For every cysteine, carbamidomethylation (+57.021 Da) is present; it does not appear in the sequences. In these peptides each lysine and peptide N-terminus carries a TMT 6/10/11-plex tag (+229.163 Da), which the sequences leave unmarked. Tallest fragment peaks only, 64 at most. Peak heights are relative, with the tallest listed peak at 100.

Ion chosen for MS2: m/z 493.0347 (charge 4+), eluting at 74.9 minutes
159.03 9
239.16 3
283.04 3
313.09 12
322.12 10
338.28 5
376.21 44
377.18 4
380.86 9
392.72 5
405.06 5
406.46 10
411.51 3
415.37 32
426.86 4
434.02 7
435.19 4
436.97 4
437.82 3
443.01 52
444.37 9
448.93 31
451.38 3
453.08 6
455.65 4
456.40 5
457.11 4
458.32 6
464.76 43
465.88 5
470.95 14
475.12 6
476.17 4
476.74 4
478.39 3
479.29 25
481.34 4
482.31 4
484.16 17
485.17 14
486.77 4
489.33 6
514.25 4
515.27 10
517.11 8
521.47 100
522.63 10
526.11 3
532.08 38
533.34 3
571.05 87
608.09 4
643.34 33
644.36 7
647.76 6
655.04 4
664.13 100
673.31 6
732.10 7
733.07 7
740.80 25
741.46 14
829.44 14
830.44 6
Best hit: IDGQWVTHQWLK - 0.99
Precursor error: +5.6 ppm; Explained intensity: 64%; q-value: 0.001; From protein: 2,3,4,5-tetrahydropyridine-2,6-dicarboxylate N-succinyltransferase (dapD, Q8X8Y7); Measured neutral mass: 1968.110 Da; Stretches of unproven order: I1-D2, G3-Q4, H8-W10
What each peak is: y8^2 664.13; y6^2 521.47; y7^2 571.05; y8^3 443.01; y1 376.21; b6^2 464.76; b4 643.34; b5^2 415.37; b10^2 740.80; y5^2 470.95; b5 829.44; b4^2 322.12; b3 or b7^2 515.27; immonium W 159.03; b4 isotope 644.36; b5 isotope 830.44; b2 458.32; y2 489.33; y1 isotope 377.18

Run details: Sample origin: Escherichia coli. Sample details: strain: DH5-alpha; material: cell lysate digest; medium: LB broth. Protein digestion was performed with trypsin. Spectra were recorded on Orbitrap Fusion using CID fragmentation. Fragment masses are of low resolution, good to about 0.5 m/z.